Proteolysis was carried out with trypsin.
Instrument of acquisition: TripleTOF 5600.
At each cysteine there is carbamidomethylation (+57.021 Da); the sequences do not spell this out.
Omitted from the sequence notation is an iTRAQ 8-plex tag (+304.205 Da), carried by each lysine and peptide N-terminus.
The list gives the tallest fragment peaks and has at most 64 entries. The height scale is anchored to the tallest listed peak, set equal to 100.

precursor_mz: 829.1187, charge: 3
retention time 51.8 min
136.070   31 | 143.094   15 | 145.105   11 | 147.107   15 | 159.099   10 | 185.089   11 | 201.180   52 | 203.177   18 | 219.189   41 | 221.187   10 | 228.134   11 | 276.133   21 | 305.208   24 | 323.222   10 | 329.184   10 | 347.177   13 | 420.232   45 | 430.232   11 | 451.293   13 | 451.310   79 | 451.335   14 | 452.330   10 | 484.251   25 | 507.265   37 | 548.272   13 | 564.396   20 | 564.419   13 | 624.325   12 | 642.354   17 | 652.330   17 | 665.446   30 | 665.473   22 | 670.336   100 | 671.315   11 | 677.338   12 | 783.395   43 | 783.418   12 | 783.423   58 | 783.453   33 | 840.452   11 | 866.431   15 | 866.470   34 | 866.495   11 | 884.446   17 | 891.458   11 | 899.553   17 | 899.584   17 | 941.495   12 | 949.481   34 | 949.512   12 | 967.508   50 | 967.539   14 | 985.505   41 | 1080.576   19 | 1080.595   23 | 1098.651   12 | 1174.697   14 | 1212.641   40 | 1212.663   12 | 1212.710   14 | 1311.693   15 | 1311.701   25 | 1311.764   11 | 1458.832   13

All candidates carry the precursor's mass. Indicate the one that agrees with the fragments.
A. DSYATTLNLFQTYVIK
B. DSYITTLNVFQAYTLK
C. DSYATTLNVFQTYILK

It's B: DSYITTLNVFQAYTLK. The matched b and y ions number 5 for A, 12 for B and 5 for C.

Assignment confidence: 0.99
Annotation: 451.310: y1 +K; 564.396: y2 +L; 665.446: y3 +T; 899.553: y5 +AY; 1174.697: y7 +FQ; 420.232: b1 +D; 507.265: b2 +S; 670.336: b3 +Y; 783.418: b4 +I; 884.446: b5 +T; 985.505: b6 +T; 1212.641: b8 +LN; 1311.701: b9 +V; 652.330: b3-18; 866.470: b5-18; 967.508: b6-18; 1080.595: b7-18; 228.134: int(LN); 276.133: int(FQ); 305.208: intact tag